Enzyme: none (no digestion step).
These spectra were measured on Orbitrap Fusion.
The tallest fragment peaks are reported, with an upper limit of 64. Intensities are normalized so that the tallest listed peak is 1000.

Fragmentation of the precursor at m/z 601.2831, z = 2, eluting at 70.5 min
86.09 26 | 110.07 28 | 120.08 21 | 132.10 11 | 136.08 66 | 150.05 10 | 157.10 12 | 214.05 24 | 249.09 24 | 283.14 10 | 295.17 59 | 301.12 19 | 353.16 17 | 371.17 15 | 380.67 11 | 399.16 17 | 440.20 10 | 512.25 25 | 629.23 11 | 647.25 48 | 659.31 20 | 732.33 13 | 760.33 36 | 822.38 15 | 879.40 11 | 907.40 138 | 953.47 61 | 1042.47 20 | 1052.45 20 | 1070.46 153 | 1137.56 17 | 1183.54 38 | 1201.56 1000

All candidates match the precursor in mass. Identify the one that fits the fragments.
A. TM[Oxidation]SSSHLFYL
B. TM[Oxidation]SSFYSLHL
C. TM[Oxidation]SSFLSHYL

Candidate A: TM[Oxidation]SSSHLFYL. The matched b and y ions number 9 for A, 4 for B and 6 for C.

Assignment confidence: 99%
Marked peaks: 1201.56: precursor | 1070.46: b9 | 907.40: b8 | 136.08: imm. Y | 953.47: y8 | 295.17: y2 | 647.25: b6 | 760.33: b7 | 110.07: imm. H | 86.09: imm. L/I | 249.09: b2 | 120.08: imm. F | 1052.45: b9-H2O | 1042.47: a9 | 399.16: int(SSSH) | 732.33: a7 | 132.10: y1 | 380.67: b7^2 | 629.23: b6-H2O | 879.40: a8